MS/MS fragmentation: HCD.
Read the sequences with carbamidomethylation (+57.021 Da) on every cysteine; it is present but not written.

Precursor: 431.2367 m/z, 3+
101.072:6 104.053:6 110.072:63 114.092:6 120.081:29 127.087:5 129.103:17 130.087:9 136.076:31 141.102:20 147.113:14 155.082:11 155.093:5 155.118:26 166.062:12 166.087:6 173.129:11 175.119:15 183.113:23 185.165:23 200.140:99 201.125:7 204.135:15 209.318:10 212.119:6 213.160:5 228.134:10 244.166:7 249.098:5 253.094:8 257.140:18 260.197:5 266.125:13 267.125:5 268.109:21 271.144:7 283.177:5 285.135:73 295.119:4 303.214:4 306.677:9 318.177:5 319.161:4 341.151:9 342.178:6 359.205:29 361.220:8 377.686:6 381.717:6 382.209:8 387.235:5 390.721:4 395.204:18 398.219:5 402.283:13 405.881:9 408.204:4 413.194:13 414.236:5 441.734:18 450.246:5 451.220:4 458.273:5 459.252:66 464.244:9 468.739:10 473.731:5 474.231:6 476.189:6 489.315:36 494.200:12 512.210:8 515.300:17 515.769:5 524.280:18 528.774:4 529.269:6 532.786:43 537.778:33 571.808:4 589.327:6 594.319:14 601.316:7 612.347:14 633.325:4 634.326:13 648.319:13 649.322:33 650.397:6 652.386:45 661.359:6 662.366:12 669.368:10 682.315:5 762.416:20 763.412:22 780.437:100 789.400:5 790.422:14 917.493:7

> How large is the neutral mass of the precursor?
Computed: 1290.688 Da. Method: (m/z − 1.00728) × 3.

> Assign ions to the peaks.
imm Q 101.072, imm H 110.072, imm F 120.081, y1-H2O 129.103, y1-NH3 130.087, imm Y 136.076, y1 147.113, a2 200.140, b2 228.134, internal FH-CO 257.140, internal HQ 266.125, internal FH 285.135, y2 303.214, y5-NH3^2 318.177, y6-H2O^2 381.717, y6-NH3^2 382.209, y6^2 390.721, internal IFH 398.219, y3 402.283, internal FHQ 413.194, y7-H2O^2 450.246, y7^2 459.252, y4 489.315, y8^2 532.786, y9^2 589.327, y6-NH3 763.412, y6 780.437, y7 917.493

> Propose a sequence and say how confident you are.
NIFHQYSVRK (0.99)

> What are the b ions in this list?
b2.

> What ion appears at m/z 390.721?
The signal at m/z 390.721 corresponds to y6^2, namely the last 6 residues (QYSVRK), charge 2+.

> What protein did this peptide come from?
Protein S100-A12 (S100A12, P80511), residues 13 to 22.

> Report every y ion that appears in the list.
y1, y2, y3, y4, y6, y7, y8 and y9.